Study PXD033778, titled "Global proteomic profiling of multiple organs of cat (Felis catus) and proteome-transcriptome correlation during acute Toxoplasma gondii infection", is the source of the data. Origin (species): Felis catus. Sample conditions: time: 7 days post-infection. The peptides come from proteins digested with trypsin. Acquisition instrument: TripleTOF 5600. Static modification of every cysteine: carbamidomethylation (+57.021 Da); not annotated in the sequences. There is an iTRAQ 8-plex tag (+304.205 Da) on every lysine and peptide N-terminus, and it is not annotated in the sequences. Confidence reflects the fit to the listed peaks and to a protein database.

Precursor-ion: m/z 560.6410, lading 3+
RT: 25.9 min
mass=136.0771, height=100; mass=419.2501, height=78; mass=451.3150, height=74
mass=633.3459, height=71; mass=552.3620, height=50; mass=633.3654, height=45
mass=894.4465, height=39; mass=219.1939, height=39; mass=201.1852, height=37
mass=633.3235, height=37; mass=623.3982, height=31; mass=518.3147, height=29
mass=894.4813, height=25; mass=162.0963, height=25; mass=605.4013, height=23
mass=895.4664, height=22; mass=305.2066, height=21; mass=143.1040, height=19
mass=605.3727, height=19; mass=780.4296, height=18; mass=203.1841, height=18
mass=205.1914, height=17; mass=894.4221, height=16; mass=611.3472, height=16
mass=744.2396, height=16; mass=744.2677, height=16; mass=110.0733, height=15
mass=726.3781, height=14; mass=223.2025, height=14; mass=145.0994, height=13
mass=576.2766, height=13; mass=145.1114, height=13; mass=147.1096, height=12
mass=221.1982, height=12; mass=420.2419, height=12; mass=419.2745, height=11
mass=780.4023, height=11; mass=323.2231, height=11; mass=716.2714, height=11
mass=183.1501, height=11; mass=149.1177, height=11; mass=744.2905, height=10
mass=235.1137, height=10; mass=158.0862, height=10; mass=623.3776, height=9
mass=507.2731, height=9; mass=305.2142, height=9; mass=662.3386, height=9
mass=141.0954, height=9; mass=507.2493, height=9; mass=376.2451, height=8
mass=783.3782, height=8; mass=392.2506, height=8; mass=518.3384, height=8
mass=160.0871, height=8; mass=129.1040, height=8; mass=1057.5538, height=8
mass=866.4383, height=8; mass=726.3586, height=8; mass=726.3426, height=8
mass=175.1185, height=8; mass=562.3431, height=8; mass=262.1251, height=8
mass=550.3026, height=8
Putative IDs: {"NVDFNYATK": "99%"}
Modified residues: only the fixed ones; Molecular formula: C62[13C]14H118N18[15N]2O22; Explained intensity: 38%; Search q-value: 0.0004; Taxon: Felis catus; Residues whose order the peaks leave open: none
Identified fragments:
136.0771  imm Y
419.2501  b1
451.3150  y1
518.3147  b2
552.3620  y2
623.3982  y3
633.3459  b3
780.4023  b4
894.4465  b5